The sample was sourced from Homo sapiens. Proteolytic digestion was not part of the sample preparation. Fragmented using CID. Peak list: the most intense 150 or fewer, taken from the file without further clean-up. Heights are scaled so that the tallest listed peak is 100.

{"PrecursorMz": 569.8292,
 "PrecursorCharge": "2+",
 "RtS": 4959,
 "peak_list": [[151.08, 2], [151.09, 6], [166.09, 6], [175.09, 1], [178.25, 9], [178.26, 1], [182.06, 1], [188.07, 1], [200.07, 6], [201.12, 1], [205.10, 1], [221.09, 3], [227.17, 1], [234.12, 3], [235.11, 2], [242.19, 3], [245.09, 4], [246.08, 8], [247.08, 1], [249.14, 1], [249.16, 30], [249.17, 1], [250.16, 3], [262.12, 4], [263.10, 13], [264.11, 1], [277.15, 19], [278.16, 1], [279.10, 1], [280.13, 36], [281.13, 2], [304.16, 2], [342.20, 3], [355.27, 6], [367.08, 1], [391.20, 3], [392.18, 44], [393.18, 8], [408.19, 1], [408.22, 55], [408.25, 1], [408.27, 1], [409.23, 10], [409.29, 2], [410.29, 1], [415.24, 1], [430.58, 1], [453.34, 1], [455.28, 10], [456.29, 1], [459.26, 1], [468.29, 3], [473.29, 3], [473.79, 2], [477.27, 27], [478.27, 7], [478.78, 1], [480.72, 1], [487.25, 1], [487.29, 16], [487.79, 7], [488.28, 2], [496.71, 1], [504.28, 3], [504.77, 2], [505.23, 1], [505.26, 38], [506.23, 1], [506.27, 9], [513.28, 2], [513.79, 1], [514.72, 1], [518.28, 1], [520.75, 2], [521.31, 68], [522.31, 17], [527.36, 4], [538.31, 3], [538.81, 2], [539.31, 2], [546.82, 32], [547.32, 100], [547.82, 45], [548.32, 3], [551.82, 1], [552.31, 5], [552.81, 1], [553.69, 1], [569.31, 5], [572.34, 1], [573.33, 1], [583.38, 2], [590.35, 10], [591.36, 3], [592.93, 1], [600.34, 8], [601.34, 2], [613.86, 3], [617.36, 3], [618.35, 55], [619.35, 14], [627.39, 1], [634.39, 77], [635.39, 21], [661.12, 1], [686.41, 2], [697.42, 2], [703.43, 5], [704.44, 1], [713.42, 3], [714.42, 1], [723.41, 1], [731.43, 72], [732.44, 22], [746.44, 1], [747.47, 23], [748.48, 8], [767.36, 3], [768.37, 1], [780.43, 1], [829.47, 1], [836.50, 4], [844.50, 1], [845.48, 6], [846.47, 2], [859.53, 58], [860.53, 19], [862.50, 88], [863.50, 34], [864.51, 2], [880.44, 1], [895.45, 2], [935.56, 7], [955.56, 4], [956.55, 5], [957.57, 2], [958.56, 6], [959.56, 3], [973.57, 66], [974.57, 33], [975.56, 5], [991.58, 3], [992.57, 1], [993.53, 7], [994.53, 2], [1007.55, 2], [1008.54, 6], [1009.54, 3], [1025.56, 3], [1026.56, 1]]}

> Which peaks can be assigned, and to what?
166.09,y1 +F
280.13,y2 +N
408.22,y3 +K
521.31,y4 +L
634.39,y5 +I
747.47,y6 +I
862.50,y7 +D
1025.56,y8 +Y
513.28,y8++
277.15,b2 +LY
392.18,b3 +D
505.26,b4 +I
618.35,b5 +I
731.43,b6 +L
859.53,b7 +K
973.57,b8 +N
487.29,b8++
262.12,y2-H2O
263.10,y2-NH3
391.20,y3-NH3
504.28,y4-NH3
617.36,y5-NH3
845.48,y7-NH3
1007.55,y8-H2O
1008.54,y8-NH3
504.77,y8-NH3++
487.25,b4-H2O
600.34,b5-H2O
713.42,b6-H2O
955.56,b8-H2O
956.55,b8-NH3
249.16,a2
477.27,a4
590.35,a5
703.43,a6
227.17,internal II
242.19,internal LK
279.10,internal YD
342.20,internal DII
355.27,internal ILK
455.28,internal DIIL
250.16,a2 isotope
264.11,y2-NH3 isotope
278.16,b2 isotope
281.13,y2 isotope
393.18,b3 isotope
409.23,y3 isotope
456.29,internal DIIL isotope
478.27,a4 isotope
487.79,b8++ isotope
506.27,b4 isotope
513.79,y8++ isotope
522.31,y4 isotope
591.36,a5 isotope
601.34,b5-H2O isotope
619.35,b5 isotope
635.39,y5 isotope
704.44,a6 isotope
714.42,b6-H2O isotope
732.44,b6 isotope
748.48,y6 isotope
846.47,y7-NH3 isotope
860.53,b7 isotope
863.50,y7 isotope
864.51,y7 2nd isotope
974.57,b8 isotope
975.56,b8 2nd isotope
1009.54,y8-NH3 isotope
1026.56,y8 isotope

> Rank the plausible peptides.
LYDIILKNF
Confidence: 0.99
Also possible: none